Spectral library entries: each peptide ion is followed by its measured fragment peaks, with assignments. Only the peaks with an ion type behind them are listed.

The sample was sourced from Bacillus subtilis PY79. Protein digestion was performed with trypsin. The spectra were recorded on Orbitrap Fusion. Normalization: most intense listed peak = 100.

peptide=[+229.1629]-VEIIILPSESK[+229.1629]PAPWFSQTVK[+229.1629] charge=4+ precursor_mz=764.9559
120.081 -- 9 imm(F)
230.171 -- 45 cleaved tag
256.146 -- 10 internal PW-CO
284.141 -- 17 internal PW
301.245 -- 4 a1+
329.240 -- 7 b1+
376.277 -- 49 y1+
431.209 -- 4 internal PWF
458.283 -- 21 b2+
475.346 -- 35 y2+
543.373 -- 5 a3+
571.368 -- 44 b3+
576.394 -- 38 y3+
656.459 -- 4 a4+
684.452 -- 100 b4+
687.427 -- 6 y4-NH3+
704.453 -- 8 y4+
758.427 -- 22 internal PSESK[+229.1629]
769.542 -- 3 a5+
773.474 -- 6 y5-H2O+
774.461 -- 3 y5-NH3+
791.485 -- 26 y5+
797.537 -- 81 b5+
825.512 -- 3 b11-H2O++
910.621 -- 31 b6+
920.544 -- 4 y6-H2O+
938.556 -- 8 y6+
1060.138 -- 4 b15++
1221.686 -- 5 y8+
1389.776 -- 8 y10+
1640.044 -- 19 a11+
1668.041 -- 35 b11+
1765.091 -- 7 b12+
1808.132 -- 12 a13+
1836.126 -- 34 b13+
2147.197 -- 18 y15+
Match confidence: very strong

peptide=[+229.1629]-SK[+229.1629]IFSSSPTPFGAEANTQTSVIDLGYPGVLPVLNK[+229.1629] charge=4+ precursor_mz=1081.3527
136.076 -- 4 imm(Y)
155.082 -- 8 internal PG
169.134 -- 3 internal PV-CO
197.129 -- 2 internal PV
216.098 -- 4 internal NT
230.114 -- 3 internal TQ
230.171 -- 10 cleaved tag
245.129 -- 2 internal PF
254.151 -- 17 internal PGV
286.141 -- 2 internal SPT
302.151 -- 5 internal PFG
367.235 -- 3 internal PGVL
373.188 -- 3 internal PFGA
376.277 -- 6 y1+
400.267 -- 2 y5++
490.320 -- 14 y2+
502.232 -- 5 internal PFGAE
511.326 -- 3 b5++
563.358 -- 2 internal PGVLPV
573.268 -- 3 internal PFGAEA
603.405 -- 18 y3+
702.473 -- 3 y4+
799.527 -- 67 y5+
912.612 -- 19 y6+
934.615 -- 3 b4+
1021.648 -- 3 b5+
1068.703 -- 4 y8+
1108.680 -- 10 b6+
1165.754 -- 53 y9+
1177.707 -- 8 b7-H2O+
1195.710 -- 40 b7+
1365.822 -- 8 a9+
1393.816 -- 100 b9+
1637.936 -- 20 b11+
1694.958 -- 26 b12+
1765.995 -- 28 b13+
1895.036 -- 48 b14+
1966.077 -- 36 b15+
2080.125 -- 20 b16+
2181.162 -- 16 b17+
Match confidence: very strong